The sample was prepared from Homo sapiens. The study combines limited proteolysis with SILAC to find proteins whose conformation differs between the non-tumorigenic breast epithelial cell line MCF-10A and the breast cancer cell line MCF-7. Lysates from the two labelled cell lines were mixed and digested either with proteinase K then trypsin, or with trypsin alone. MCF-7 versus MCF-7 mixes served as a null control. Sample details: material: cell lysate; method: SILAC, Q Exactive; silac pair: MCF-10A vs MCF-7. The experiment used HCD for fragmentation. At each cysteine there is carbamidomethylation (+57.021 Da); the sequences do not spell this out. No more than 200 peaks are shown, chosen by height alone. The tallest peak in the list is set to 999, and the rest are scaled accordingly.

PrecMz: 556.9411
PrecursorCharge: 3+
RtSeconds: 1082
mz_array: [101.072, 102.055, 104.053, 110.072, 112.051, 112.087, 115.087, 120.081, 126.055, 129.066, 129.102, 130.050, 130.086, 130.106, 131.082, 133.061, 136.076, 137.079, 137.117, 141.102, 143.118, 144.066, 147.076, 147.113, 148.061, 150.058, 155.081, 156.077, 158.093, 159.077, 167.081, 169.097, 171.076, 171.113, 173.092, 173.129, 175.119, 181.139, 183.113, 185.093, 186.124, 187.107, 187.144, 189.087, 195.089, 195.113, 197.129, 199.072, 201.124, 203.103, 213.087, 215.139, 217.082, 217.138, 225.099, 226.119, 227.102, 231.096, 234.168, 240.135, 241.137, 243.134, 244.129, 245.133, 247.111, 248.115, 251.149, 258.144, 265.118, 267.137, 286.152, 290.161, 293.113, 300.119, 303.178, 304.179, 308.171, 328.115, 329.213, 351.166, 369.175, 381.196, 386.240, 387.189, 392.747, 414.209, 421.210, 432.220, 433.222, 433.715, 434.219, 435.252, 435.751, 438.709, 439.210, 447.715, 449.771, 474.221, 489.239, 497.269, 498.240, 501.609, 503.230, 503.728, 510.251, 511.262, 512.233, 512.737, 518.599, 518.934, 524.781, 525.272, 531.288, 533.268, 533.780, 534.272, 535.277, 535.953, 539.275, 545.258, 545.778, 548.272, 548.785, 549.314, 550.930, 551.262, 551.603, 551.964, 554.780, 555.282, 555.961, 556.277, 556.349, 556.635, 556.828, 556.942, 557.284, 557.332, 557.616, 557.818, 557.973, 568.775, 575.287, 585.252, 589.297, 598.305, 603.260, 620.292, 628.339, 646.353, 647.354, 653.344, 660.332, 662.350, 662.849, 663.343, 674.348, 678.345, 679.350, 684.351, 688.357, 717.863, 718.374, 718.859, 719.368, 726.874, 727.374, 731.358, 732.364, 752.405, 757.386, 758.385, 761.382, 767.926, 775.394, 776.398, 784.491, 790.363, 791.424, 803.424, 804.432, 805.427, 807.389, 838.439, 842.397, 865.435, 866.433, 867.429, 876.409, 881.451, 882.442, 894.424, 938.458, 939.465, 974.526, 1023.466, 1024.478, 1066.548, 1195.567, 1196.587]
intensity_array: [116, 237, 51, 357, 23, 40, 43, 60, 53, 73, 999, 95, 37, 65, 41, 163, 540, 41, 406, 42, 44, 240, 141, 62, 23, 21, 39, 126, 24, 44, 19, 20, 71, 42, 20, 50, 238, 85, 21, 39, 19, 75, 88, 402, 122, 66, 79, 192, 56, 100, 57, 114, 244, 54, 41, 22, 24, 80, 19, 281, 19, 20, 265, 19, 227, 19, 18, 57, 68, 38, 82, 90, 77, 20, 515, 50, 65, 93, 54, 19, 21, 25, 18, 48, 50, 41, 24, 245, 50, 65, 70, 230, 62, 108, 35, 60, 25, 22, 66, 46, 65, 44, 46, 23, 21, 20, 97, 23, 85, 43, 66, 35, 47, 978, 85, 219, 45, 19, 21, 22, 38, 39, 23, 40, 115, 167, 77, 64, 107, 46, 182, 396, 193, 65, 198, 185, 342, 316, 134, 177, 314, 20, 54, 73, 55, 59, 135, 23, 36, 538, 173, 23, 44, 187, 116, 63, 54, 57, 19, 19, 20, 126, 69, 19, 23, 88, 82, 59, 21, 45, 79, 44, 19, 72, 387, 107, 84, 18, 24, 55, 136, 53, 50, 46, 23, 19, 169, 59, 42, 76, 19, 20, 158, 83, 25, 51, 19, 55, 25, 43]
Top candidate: DTEKEKYEITEQR - 0.99
Mods: none
Formula: C70H113N19O28
Precursor mass error: +0.7 ppm
Intensity explained: 48%
Protein match: Large ribosomal subunit protein eL6 (RPL6, Q02878)
Protein positions: 234-246
Taxon: Homo sapiens
Stretches of unproven order: none
Fragment matches: 533.268 y4; 136.076 Y immonium; 646.353 y5; 303.178 y2; 189.087 a2; 775.394 y6; 240.135 EK-H2O internal; 432.220 y3; 217.082 b2; 175.119 y1; 102.055 E immonium; 534.272 y4+i; 199.072 b2-H2O; 662.350 y10(2+); 556.942 parent(3+); 647.354 y5+i; 551.262 parent-NH3(3+); 938.458 y7; 603.260 b5; 717.863 y11-H2O(2+); 662.849 y10(2+)+i; 101.072 Q immonium; 215.139 IT internal; 438.709 b7-H2O(2+); 776.398 y6+i; 203.103 TE-CO internal; 512.233 b8(2+); 328.115 b3-H2O; 187.144 IT-CO internal; 726.874 y11(2+); 533.780 y8(2+); 518.599 y12(3+); 939.465 y7+i; 286.152 y2-NH3; 727.374 y11(2+)+i; 231.096 TE internal; 757.386 y6-H2O; 197.129 IT-H2O internal; 293.113 YE internal; 585.252 b5-H2O; 265.118 YE-CO internal; 447.715 b7(2+); 598.305 y9(2+); 731.358 b6; 258.144 EK internal; 213.087 TE-H2O internal; 589.297 y9-H2O(2+); 1066.548 y8; 1023.466 b8; 304.179 y2+i; 433.222 y3+i; 387.189 EKE internal; 503.230 b8-H2O(2+); 535.277 y4+2i; 758.385 y6-H2O+i; 518.934 y12(3+)+i; 876.409 b7-H2O; 414.209 y3-H2O; 137.079 Y immonium+i; 112.087 R-NH3 immonium; 267.137 y4(2+); 628.339 y5-H2O; 439.210 b7-H2O(2+)+i; 525.272 y8-NH3(2+); 158.093 y1-NH3; 421.210 EKY internal; 512.737 b8(2+)+i; 503.728 b8-H2O(2+)+i; 653.344 y10-H2O(2+); 474.221 b4; 369.175 EKE-H2O internal; 732.364 b6+i; 568.775 b9(2+); 243.134 EI internal; 894.424 b7; 241.137 EK-H2O internal+i; 1024.478 b8+i; 386.240 KEK internal